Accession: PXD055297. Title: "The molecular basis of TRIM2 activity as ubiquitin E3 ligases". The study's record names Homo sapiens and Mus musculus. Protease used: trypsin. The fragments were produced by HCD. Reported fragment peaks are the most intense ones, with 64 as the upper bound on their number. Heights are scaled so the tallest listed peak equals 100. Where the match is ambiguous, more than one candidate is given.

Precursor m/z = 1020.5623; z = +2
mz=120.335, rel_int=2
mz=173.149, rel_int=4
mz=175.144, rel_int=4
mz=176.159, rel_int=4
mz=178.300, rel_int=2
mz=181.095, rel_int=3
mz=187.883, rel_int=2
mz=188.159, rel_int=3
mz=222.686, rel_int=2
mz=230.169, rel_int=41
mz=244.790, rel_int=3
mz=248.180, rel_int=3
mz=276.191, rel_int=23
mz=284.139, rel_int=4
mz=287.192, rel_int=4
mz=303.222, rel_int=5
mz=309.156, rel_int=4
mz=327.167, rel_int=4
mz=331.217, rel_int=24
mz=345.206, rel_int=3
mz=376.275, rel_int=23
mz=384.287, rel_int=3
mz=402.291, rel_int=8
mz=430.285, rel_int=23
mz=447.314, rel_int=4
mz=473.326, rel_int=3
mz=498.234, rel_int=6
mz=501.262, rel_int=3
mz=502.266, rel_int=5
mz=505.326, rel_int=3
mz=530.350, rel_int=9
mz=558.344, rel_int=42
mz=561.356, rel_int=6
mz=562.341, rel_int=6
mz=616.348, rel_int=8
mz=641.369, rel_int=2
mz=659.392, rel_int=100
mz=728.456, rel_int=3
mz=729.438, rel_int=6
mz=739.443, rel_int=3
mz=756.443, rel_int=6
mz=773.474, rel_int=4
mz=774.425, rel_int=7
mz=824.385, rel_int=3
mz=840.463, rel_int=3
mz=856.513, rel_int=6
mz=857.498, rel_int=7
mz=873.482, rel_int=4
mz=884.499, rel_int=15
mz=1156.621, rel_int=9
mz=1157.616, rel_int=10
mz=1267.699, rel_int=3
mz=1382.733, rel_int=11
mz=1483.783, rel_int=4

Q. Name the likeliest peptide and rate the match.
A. [+229.1629]-TVQPTQPWVDPGEK[+229.1629]
Certainty: 99%

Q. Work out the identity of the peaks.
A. {"y4": 659.392, "b3": 558.344, "whole tag": 230.169, "b1": 331.217, "y1": 376.275, "b2": 430.285, "b6": 884.499, "y8 iso1": 1157.616, "a3": 530.350, "y8": 1156.621, "a2": 402.291, "y5": 774.425, "a6": 856.513, "y3": 562.341, "b5": 756.443, "int. PWVD": 498.234, "a1": 303.222, "y6": 873.482, "int. PW": 284.139, "int. QPT": 327.167, "int. QPT-H2O": 309.156}